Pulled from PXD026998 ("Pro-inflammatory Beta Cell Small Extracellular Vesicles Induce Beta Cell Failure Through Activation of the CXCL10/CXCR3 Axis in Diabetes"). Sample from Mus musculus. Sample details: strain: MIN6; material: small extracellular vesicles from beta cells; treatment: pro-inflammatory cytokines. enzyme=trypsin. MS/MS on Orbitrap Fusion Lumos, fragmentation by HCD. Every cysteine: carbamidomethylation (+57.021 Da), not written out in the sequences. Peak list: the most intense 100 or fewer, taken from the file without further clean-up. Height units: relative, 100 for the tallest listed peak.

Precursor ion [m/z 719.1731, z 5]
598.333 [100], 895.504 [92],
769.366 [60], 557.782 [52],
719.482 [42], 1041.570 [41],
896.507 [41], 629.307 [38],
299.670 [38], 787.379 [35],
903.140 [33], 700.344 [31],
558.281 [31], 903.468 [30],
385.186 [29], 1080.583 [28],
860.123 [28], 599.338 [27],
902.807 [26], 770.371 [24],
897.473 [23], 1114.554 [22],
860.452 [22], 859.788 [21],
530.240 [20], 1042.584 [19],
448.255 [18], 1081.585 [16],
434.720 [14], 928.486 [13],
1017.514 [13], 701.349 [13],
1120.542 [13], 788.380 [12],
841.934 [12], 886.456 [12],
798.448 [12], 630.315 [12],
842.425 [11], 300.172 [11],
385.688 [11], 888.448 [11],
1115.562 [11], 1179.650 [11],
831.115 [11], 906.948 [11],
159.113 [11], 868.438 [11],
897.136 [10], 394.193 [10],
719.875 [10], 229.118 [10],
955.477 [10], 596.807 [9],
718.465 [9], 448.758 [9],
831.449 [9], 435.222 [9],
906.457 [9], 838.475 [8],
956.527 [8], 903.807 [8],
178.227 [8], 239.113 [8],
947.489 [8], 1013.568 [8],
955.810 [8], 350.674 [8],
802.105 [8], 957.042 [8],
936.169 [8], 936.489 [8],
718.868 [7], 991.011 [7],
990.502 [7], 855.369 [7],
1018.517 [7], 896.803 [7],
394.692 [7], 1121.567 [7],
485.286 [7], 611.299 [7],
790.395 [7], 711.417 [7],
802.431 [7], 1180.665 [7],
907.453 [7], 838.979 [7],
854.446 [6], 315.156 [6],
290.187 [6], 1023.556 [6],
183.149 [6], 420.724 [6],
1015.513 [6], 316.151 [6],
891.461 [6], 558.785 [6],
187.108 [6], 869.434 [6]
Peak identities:
ion	m/z
int. SV-CO	159.113
int. SV	187.108
int. VE	229.118
b2	239.113
y6 2+	299.670
y6 2+ M+1	300.172
b6 2+	315.156
int. SVE	316.151
b7 2+	350.674
b8-H2O 2+	385.186
b8-H2O 2+ M+1	385.688
b8 2+	394.193
b8 2+ M+1	394.692
b9-H2O 2+	434.720
b9-H2O 2+ M+1	435.222
y9 2+	448.255
y9 2+ M+1	448.758
y5	485.286
b5	530.240
y6	598.333
y6 M+1	599.338
b6-H2O	611.299
b6	629.307
b6 M+1	630.315
b7	700.344
b7 M+1	701.349
y7	711.417
b8-H2O	769.366
b8-H2O M+1	770.371
b8	787.379
b8 M+1	788.380
y8	798.448
y17 2+	838.475
y17 2+ M+1	838.979
y26 3+	859.788
y26 3+ M+1	860.123
y26 3+ M+2	860.452
b9-H2O	868.438
b9-H2O M+1	869.434
b9	886.456
y9	895.504
y9 M+1	896.507
y27 3+	902.807
y27 3+ M+1	903.140
y27 3+ M+2	903.468
y27 3+ M+3	903.807
y10	1023.556
y11	1080.583
y11 M+1	1081.585
y12	1179.650
Matches:
* HTFSGVASVESSSGEAFHVGKTPIVGQPSIP[+15.9949]GGPVR: 0.75
* none of these: 0.25
Precursor neutral mass: 3590.829 Da